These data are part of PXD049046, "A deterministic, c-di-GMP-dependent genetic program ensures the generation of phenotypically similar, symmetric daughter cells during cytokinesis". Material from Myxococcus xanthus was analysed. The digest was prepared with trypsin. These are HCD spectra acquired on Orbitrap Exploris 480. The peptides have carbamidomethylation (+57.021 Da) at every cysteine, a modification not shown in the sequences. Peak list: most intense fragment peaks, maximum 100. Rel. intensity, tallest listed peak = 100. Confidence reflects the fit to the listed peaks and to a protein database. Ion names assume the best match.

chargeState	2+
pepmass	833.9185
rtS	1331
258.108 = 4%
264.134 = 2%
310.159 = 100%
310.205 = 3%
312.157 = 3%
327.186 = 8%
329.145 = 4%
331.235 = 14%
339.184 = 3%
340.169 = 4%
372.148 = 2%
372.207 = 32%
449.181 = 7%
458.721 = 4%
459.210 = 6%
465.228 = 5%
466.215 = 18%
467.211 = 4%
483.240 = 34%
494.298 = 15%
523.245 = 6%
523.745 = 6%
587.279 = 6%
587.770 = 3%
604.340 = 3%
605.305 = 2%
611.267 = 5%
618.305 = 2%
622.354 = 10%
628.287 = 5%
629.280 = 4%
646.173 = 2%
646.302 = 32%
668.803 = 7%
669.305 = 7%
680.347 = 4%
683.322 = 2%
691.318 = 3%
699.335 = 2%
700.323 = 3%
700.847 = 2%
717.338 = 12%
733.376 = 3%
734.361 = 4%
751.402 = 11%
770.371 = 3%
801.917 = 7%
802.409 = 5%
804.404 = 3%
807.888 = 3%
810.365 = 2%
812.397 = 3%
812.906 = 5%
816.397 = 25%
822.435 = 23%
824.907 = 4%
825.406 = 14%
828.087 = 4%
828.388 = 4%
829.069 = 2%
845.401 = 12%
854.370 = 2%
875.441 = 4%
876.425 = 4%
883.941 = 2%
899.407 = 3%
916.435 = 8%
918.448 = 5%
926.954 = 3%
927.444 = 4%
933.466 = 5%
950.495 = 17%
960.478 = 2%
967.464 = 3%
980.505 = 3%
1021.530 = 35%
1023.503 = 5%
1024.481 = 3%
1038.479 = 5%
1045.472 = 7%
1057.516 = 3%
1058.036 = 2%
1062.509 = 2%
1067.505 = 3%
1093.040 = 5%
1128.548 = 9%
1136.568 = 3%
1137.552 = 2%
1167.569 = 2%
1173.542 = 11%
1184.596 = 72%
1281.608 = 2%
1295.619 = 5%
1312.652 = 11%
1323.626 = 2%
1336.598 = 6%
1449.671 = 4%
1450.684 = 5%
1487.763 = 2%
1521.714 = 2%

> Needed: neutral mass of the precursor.
1665.822 Da [(m/z − 1.00728) × 2].

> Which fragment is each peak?
- y3 +LAK, 331.24
- y4 +Y, 494.30
- y5 +Q, 622.35
- y6 +E, 751.40
- y7 +A, 822.44
- y8 +Q, 950.50
- y9 +A, 1021.53
- y10 +Y, 1184.60
- y11 +Q, 1312.65
- b2 +K(+226.08)Q, 483.24
- b3 +Y, 646.30
- b4 +A, 717.34
- b5 +Q, 845.40
- b6 +A, 916.44
- b6(2+), 458.72
- b7 +E, 1045.47
- b7(2+), 523.25
- b8 +Q, 1173.54
- b9 +Y, 1336.60
- b9(2+), 668.80
- b10 +L, 1449.67
- y8-17, 933.47
- y10-17, 1167.57
- y11-17, 1295.62
- b2-18, 465.23
- b2-17, 466.22
- b3-18, 628.29
- b3-17, 629.28
- b4-18, 699.34
- b6-17, 899.41
- a1, 327.19
- a3, 618.31
- parent-18(2+), 824.91
- parent-17(2+), 825.41
- int(EQ), 258.11
- int(QAE), 329.15
- b7(2+) M+1, 523.75
- b9(2+) M+1, 669.31
- b10 M+1, 1450.68

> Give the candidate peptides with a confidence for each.
K(+226.08)QYAQAEQYLAK
ID confidence: fairly high, 90%
Runners-up: none close

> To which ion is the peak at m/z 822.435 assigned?
Ion: y7. m/z: 822.435. Corresponds to the last 7 residues (AEQYLAK), charge 1+.

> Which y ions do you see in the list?
y3, y4, y5, y6, y7, y8, y9, y10 and y11.